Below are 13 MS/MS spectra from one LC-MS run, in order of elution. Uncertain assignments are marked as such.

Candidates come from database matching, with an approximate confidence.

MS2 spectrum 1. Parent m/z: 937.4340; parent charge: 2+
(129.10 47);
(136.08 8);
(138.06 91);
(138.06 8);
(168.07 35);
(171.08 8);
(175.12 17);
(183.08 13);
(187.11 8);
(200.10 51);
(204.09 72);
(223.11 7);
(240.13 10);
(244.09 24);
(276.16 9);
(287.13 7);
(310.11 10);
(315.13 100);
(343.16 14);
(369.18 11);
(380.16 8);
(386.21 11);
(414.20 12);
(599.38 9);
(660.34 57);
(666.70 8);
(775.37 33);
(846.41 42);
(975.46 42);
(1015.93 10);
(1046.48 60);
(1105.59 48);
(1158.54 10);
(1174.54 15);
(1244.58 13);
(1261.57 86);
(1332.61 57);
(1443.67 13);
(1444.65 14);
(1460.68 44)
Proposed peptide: AQDVQASQAEADQQQTR
Match confidence: secure
Fragment assignments:
175.12 y1
276.16 y2
660.34 y5
775.37 y6
846.41 y7
975.46 y8
1046.48 y9
1174.54 y10
1261.57 y11
1332.61 y12
1460.68 y13
200.10 b2
315.13 b3
414.20 b4
183.08 b2-NH3
287.13 a3
386.21 a4
244.09 internal QD
343.16 internal QDV

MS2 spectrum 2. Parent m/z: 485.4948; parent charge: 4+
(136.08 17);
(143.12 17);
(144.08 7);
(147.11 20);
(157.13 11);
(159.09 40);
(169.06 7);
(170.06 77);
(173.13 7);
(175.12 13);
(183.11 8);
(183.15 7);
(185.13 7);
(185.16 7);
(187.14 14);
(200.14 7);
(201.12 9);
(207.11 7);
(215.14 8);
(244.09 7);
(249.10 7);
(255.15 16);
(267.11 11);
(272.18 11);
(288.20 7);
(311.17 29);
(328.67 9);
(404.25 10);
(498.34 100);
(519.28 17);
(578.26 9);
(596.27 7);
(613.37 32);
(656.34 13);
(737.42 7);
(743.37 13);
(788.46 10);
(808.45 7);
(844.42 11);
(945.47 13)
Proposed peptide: WLDEHTLVTTSHDASVK
Match confidence: probable
Fragment assignments:
147.11 y1
404.25 y4
519.28 y5
656.34 y6
328.67 y6++
743.37 y7
844.42 y8
945.47 y9
272.18 a2
159.09 imm W

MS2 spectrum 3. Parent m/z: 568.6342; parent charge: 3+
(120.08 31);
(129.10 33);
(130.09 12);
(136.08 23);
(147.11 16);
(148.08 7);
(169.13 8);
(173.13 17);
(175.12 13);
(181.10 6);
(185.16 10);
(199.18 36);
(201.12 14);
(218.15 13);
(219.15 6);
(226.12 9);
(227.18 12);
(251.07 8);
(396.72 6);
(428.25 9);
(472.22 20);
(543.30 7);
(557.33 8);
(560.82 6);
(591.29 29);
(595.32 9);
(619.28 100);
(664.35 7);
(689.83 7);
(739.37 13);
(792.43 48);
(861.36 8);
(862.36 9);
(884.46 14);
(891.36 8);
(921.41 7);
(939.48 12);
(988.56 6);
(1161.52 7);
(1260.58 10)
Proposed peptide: RDEAFPPVPQSLGYK
Match confidence: probable
Fragment assignments:
147.11 y1
792.43 y7
396.72 y7++
988.56 y9
543.30 y10++
472.22 b4
619.28 b5
129.10 y1-H2O
130.09 y1-NH3
591.29 a5
173.13 internal SL-CO
201.12 internal SL
226.12 internal PQ
120.08 imm F
136.08 imm Y

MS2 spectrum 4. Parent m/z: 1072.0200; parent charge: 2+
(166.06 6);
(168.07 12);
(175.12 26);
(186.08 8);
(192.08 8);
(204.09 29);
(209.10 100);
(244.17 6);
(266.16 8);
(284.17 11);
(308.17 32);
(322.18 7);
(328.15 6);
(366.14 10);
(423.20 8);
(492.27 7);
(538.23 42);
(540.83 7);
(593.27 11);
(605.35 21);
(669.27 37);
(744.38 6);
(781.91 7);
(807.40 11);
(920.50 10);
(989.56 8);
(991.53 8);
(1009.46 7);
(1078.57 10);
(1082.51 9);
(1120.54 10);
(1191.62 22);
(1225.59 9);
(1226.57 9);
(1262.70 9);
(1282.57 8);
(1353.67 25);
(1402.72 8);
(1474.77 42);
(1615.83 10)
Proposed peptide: AHVDDMPN(+0.98)ALSALSDLHAHK
Match confidence: secure
Fragment assignments:
284.17 y2
492.27 y4
605.35 y5
807.40 y7
920.50 y8
991.53 y9
1078.57 y10
1262.70 y12
1474.77 y14
209.10 b2
308.17 b3
423.20 b4
538.23 b5
669.27 b6
266.16 y2-H2O

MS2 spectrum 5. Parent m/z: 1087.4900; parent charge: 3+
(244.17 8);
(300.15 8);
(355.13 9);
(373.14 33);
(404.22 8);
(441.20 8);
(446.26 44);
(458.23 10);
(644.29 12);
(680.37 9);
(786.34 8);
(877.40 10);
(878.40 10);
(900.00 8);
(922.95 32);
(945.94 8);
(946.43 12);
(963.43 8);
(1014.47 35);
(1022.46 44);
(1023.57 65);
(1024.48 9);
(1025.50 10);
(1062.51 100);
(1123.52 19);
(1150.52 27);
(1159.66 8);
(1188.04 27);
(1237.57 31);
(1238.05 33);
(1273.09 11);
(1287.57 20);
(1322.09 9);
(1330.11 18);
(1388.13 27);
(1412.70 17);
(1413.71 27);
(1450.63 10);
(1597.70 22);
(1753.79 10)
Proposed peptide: ADADLDNAVEFAHHGVFYHQGQC(+57.02)C(+57.02)IAASR picked at isotope +1
Match confidence: probable
Fragment assignments:
404.22 y4
1022.46 y9
1150.52 y10
1287.57 y11
644.29 y11++
1450.63 y12
1597.70 y13
1753.79 y15
877.40 y15++
945.94 y16++
1014.47 y17++
1123.52 y19++
1188.04 y20++
1237.57 y21++
1273.09 y22++
1330.11 y23++
373.14 b4
786.34 b8
355.13 b4-H2O
300.15 internal ADL

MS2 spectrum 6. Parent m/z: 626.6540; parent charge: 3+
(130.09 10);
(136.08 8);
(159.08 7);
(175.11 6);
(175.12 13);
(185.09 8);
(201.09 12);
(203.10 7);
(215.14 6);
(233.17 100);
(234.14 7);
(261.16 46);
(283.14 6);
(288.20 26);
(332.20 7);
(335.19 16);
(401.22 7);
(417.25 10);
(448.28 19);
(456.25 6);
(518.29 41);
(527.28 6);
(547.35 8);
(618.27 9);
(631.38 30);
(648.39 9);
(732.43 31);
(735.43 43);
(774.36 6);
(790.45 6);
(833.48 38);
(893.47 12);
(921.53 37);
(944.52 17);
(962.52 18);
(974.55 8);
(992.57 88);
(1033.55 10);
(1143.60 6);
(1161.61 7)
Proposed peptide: TTQSAEVGAAETTLTELR
Match confidence: secure
Fragment assignments:
175.12 y1
288.20 y2
417.25 y3
518.29 y4
631.38 y5
732.43 y6
833.48 y7
962.52 y8
1033.55 y9
1161.61 y11
203.10 b2
618.27 b6
774.36 b8
1143.60 y11-H2O
185.09 b2-H2O
175.11 a2

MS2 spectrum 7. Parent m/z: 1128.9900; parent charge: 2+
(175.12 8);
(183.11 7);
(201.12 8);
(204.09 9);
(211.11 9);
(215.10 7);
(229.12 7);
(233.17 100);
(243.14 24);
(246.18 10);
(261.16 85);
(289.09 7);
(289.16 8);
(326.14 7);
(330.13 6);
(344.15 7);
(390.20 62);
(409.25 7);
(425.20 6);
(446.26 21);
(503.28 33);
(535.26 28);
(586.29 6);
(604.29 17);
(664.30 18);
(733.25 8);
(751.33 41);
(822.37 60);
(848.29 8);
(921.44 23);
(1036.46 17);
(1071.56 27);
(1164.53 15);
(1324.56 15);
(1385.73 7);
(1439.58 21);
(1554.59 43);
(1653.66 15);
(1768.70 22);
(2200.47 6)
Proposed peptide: FLEVDVDDC(+57.02)QDVASEC(+57.02)EVK
Match confidence: secure
Fragment assignments:
246.18 y2
535.26 y4
664.30 y5
751.33 y6
822.37 y7
921.44 y8
1036.46 y9
1324.56 y11
1439.58 y12
1554.59 y13
1653.66 y14
1768.70 y15
261.16 b2
390.20 b3
604.29 b5
586.29 b5-H2O
233.17 a2
201.12 internal EV-CO
211.11 internal EV-H2O
215.10 internal VD
229.12 internal EV
243.14 internal LE
289.09 internal C(+57.02)Q
326.14 internal EVD-H2O
330.13 internal DVD
344.15 internal EVD

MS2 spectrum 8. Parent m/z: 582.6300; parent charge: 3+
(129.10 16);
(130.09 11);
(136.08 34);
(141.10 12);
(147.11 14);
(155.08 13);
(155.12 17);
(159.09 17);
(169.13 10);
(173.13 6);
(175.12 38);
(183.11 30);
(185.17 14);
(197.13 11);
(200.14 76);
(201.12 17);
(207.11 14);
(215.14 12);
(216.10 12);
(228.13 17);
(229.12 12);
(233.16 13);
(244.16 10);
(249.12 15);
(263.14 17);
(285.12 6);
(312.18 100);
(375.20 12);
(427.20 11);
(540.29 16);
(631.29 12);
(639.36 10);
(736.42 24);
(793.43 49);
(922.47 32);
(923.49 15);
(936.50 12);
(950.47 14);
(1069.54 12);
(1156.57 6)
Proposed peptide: NLFTNSFEGPVLDHR
Match confidence: probable
Fragment assignments:
175.12 y1
312.18 y2
427.20 y3
540.29 y4
639.36 y5
736.42 y6
793.43 y7
922.47 y8
1069.54 y9
1156.57 y10
228.13 b2
375.20 b3
200.14 a2
155.08 internal GP
169.13 internal PV-CO
197.13 internal PV
201.12 internal LD-CO
216.10 internal TN
229.12 internal LD
249.12 internal FT

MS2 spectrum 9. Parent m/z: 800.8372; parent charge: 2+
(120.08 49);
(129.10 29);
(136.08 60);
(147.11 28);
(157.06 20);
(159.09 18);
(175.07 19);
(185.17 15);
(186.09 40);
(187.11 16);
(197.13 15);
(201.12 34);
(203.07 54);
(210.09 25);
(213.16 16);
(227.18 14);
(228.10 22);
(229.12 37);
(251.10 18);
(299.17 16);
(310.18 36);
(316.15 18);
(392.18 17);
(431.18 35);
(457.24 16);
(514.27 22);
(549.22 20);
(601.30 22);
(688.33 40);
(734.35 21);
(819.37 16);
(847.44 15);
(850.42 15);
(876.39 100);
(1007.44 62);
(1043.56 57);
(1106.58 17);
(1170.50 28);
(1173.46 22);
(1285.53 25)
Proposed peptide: SDLDYMGMSSGFYK
Match confidence: secure
Fragment assignments:
147.11 y1
310.18 y2
457.24 y3
514.27 y4
601.30 y5
688.33 y6
819.37 y7
876.39 y8
1007.44 y9
1170.50 y10
1285.53 y11
203.07 b2
316.15 b3
431.18 b4
129.10 y1-H2O
175.07 a2
201.12 internal DL-CO
229.12 internal DL
392.18 internal LDY
120.08 imm F
136.08 imm Y

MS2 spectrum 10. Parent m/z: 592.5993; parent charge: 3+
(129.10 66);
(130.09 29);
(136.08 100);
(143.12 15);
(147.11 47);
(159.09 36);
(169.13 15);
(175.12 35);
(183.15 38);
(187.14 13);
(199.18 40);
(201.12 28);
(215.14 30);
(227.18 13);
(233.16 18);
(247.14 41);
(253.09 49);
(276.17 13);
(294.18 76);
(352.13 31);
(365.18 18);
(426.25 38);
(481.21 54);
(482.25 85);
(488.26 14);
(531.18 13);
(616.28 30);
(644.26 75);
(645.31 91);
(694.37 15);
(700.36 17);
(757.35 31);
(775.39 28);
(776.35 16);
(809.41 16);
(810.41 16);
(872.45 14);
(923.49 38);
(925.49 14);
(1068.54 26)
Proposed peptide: LDHDYLENMYGMFK
Match confidence: secure
Fragment assignments:
147.11 y1
294.18 y2
482.25 y4
645.31 y5
776.35 y6
481.21 b4
644.26 b5
757.35 b6
129.10 y1-H2O
130.09 y1-NH3
276.17 y2-H2O
201.12 a2
616.28 a5
253.09 internal DH
352.13 internal MYG
531.18 internal DHDY
136.08 imm Y

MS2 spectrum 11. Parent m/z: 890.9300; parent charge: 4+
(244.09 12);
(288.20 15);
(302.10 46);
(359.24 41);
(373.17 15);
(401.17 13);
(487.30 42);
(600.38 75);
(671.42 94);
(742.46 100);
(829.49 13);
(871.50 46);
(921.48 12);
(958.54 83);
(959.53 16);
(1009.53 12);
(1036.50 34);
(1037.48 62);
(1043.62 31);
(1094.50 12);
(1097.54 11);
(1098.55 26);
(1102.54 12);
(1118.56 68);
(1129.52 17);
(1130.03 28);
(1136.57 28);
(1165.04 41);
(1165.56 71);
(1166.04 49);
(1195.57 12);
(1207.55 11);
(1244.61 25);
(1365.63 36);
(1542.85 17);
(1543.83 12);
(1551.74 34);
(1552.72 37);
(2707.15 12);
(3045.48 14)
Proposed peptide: ADDVDLEQVAN(+0.98)ETHGHVGADLAALC(+57.02)SEAALQAIR
Match confidence: uncertain
Could also be: ADDVDLEQ(+0.98)VANETHGHVGADLAALC(+57.02)SEAALQAIR - outside chance; ADDVDLEQVANETHGHVGADLAALC(+57.02)SEAALQAIR picked at isotope +1 - outside chance
Fragment assignments for the first candidate:
288.20 y2
359.24 y3
487.30 y4
600.38 y5
671.42 y6
742.46 y7
871.50 y8
958.54 y9
1118.56 y10
3045.48 y29
302.10 b3
401.17 b4
1094.50 b21++
1130.03 b22++
1129.52 b33+++
1244.61 y24-NH3++
373.17 a4
244.09 internal GAD

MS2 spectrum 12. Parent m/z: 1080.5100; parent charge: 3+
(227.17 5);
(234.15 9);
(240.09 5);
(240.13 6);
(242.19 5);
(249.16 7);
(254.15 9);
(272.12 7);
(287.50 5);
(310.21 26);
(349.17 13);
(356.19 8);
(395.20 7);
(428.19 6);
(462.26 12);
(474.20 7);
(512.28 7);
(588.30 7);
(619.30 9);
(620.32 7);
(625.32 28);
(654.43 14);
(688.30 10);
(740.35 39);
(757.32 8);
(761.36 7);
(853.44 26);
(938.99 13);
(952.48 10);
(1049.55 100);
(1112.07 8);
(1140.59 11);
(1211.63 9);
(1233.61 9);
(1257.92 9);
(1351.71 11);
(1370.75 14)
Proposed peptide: LTIVDTPGFGDAVDNSNC(+57.02)WQPVIDYIDSK
Match confidence: probable
Fragment assignments:
234.15 y2
349.17 y3
462.26 y4
625.32 y5
740.35 y6
853.44 y7
1049.55 y9
310.21 b3-H2O
474.20 internal PGFGD

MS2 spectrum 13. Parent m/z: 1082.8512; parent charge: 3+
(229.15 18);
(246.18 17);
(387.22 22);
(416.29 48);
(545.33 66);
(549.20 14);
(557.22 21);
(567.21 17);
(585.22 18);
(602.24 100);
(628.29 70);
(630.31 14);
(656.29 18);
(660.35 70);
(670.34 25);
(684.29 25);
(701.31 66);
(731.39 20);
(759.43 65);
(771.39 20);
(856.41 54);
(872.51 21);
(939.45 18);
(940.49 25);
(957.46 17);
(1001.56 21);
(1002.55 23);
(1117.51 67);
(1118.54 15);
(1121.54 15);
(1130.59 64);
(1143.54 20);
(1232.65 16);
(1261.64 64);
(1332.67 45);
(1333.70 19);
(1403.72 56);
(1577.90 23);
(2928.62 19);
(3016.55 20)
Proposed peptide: DESGNVVPSDTNILDTWAAMEELVDEGLVK
Match confidence: probable
Fragment assignments:
246.18 y2
416.29 y4
545.33 y5
660.35 y6
759.43 y7
872.51 y8
1001.56 y9
1130.59 y10
1261.64 y11
1332.67 y12
1403.72 y13
602.24 b6
701.31 b7
229.15 y2-NH3
585.22 b6-NH3
684.29 b7-NH3
628.29 internal PSDTNI

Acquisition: Species of origin: Homo sapiens. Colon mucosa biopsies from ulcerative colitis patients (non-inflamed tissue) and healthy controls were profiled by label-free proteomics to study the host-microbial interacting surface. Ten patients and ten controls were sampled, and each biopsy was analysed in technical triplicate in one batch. Conditions of this sample: material: colon mucosa biopsy (sigmoid); clinical group: ulcerative colitis (non-inflamed tissue); method: nanoLC C18, Q Exactive Plus, positive DDA, label-free. Ions fragmented via HCD.